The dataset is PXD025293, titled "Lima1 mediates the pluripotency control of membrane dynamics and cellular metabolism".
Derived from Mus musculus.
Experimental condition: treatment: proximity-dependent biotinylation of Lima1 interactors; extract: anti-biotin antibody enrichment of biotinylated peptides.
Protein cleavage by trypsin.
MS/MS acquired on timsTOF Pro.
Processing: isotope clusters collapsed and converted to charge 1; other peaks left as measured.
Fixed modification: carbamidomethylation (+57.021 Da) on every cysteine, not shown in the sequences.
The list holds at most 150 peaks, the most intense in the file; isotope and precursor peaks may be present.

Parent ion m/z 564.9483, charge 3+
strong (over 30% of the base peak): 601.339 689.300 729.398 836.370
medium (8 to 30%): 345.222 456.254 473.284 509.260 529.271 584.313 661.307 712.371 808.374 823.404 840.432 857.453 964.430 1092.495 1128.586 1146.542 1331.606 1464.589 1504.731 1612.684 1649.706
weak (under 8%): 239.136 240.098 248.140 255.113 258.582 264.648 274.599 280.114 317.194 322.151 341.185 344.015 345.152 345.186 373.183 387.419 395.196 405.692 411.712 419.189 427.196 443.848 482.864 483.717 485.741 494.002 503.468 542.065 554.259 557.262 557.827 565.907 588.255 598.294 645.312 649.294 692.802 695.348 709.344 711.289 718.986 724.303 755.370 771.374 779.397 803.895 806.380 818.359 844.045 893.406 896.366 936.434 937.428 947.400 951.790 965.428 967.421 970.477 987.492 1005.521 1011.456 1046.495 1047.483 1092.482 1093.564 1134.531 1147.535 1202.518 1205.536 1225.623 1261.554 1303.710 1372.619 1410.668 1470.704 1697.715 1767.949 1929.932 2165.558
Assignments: 317.194 (a3), 345.152 (b6(2+)), 345.186 (b3), 345.222 (y3), 456.254 (y4-NH3), 473.284 (y4), 529.271 (b5), 584.313 (y5-NH3), 601.339 (y5), 661.307 (a6), 689.300 (b6), 712.371 (y6-NH3), 729.398 (y6), 808.374 (a7), 818.359 (b7-H2O), 836.370 (b7), 840.432 (y7-NH3), 857.453 (y7), 936.434 (a8), 947.400 (b8-NH3), 964.430 (b8), 965.428 (b8 iso1), 987.492 (y8-NH3), 1092.495 (b9), 1202.518 (b10-H2O), 1331.606 (y11-NH3), 1504.731 (y12)
ID: STRPSCFQQQQGLR (very strong, 99%)
Precursor error: +4.1 ppm
Share of listed intensity explained: 60%
Cleavage: one end was not made by the enzyme
Order not shown by the fragments: S1-T2, P4-S5, G12-R14